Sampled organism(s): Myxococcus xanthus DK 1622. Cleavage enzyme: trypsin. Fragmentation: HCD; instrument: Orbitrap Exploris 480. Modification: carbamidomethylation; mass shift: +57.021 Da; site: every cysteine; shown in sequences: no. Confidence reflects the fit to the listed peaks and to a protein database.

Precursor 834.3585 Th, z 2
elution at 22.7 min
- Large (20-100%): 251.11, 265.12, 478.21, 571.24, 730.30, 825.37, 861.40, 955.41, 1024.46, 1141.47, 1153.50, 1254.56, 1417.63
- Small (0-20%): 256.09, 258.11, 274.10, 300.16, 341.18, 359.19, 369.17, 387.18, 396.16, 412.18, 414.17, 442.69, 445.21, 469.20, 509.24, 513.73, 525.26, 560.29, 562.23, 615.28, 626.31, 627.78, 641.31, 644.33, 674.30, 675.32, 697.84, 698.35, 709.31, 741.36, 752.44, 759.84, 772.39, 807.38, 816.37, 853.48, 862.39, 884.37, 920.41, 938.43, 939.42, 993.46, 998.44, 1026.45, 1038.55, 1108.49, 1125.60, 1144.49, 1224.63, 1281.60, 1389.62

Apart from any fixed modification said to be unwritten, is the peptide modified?
Modifications to report: none.

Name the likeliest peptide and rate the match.
RAEEEDPGAADLYTM
Reliability: 0.90
Competing matches: none close

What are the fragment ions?
251.11 (y2); 258.11 (internal AAD); 265.12 (internal YT); 300.16 (internal ADL); 396.16 (y3-H2O); 412.18 (internal PGAAD); 414.17 (y3); 442.69 (b8 2+); 478.21 (b9 2+); 509.24 (y4-H2O); 513.73 (b10 2+); 525.26 (internal PGAADL); 562.23 (b11-H2O 2+); 571.24 (b11 2+); 615.28 (b5); 627.78 (b12 2+); 709.31 (b13 2+); 730.30 (b6); 759.84 (b14 2+); 884.37 (b8); 920.41 (y9-H2O); 938.43 (y9); 955.41 (b9); 1026.45 (b10); 1141.47 (b11); 1254.56 (b12); 1389.62 (a13); 1417.63 (b13)

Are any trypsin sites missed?
The enzyme failed to cut after R1, giving a count of 1.